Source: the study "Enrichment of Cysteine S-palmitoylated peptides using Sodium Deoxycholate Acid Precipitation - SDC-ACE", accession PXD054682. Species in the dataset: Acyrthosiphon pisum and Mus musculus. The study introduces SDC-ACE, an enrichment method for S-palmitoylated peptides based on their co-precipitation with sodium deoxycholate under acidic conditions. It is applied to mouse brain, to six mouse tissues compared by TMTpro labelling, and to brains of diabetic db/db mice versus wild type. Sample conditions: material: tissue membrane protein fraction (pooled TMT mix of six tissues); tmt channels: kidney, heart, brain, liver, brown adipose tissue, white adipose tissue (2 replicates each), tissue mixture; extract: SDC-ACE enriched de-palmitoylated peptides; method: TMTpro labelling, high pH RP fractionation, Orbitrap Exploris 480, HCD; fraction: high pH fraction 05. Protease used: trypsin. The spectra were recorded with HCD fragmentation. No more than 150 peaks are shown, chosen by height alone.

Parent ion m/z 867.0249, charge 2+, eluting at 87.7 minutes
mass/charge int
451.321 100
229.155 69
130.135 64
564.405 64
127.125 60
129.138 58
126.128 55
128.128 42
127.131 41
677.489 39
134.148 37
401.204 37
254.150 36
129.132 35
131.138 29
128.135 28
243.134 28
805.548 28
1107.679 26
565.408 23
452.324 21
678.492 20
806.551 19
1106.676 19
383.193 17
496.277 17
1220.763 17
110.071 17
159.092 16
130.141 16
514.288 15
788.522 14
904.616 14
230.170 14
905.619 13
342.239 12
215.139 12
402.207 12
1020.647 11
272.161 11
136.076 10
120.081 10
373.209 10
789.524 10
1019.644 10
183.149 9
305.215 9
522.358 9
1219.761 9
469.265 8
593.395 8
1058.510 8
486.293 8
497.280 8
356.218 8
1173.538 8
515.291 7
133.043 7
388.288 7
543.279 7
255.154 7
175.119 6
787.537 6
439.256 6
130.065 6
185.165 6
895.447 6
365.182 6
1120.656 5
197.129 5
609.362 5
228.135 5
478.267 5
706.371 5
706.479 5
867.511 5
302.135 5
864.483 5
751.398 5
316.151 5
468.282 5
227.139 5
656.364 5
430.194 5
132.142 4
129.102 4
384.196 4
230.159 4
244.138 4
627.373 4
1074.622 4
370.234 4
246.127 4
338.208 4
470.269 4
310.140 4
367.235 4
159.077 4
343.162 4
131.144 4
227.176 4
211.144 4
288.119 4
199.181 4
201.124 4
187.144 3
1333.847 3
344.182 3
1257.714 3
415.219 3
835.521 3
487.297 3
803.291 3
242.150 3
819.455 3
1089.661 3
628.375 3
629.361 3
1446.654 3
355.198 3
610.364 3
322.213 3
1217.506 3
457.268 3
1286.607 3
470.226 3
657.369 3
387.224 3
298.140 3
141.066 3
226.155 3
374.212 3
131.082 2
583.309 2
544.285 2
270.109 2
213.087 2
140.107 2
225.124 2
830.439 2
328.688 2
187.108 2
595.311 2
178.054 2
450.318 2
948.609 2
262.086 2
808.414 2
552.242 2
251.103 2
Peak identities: 126.128 -> reporter ion; 127.125 -> reporter ion; 127.131 -> reporter ion; 128.128 -> reporter ion; 128.135 -> reporter ion; 129.132 -> reporter ion; 129.138 -> reporter ion; 130.135 -> reporter ion; 130.141 -> reporter ion; 131.138 -> reporter ion; 131.144 -> reporter ion; 132.142 -> reporter ion; 134.148 -> reporter ion; 141.066 -> b2-18; 159.077 -> b2; 187.144 -> internal TI-28; 197.129 -> internal TI-18; 199.181 -> internal IL-28; 201.124 -> internal LS; 215.139 -> internal TI; 225.124 -> internal IE-18; 227.176 -> internal IL; 228.135 -> internal VQ; 242.150 -> internal QL; 243.134 -> internal IE; 244.138 -> internal IE M+1; 254.150 -> b3-18; 255.154 -> b3-18 M+1; 272.161 -> b3; 298.140 -> internal LSD-18; 302.135 -> internal SDV; 305.215 -> tag ion; 316.151 -> internal LSD; 338.208 -> internal IEI-18; 343.162 -> internal DVQ; 344.182 -> internal TIE; 356.218 -> internal IEI; 373.209 -> a4; 374.212 -> a4 M+1; 383.193 -> b4-18; 384.196 -> b4-18 M+1; 401.204 -> b4; 402.207 -> b4 M+1; 415.219 -> internal LSDV; 430.194 -> internal SDVQ; 451.321 -> y1; 452.324 -> y1 M+1; 457.268 -> internal TIEI; 486.293 -> a5; 487.297 -> a5 M+1; 496.277 -> b5-18; 497.280 -> b5-18 M+1; 514.288 -> b5; 515.291 -> b5 M+1; 564.405 -> y2; 565.408 -> y2 M+1; 609.362 -> b6-18; 610.364 -> b6-18 M+1; 627.373 -> b6; 628.375 -> b6 M+1; 677.489 -> y3; 678.492 -> y3 M+1; 787.537 -> y4-18; 788.522 -> y4-17; 789.524 -> y4-17 M+1; 805.548 -> y4; 806.551 -> y4 M+1; 904.616 -> y5; 905.619 -> y5 M+1; 1019.644 -> y6; 1020.647 -> y6 M+1; 1106.676 -> y7; 1219.761 -> y8
Leading candidate: GTIEILSDVQLIK[+304.2071]
P(correct): 99%
Modified residues: a TMTpro tag on K13; Elemental formula: C72[13C]7H138N16[15N]2O24; Theoretical neutral mass: 1732.0307 Da; Precursor error: +2.6 ppm; Backbone bonds with an ion: 11 of 12; Source protein: Large ribosomal subunit protein uL10 (Rplp0, P14869); Location: 150-162; Precursor neutral mass: 1732.035 Da; Residues whose order the peaks leave open: G1-T2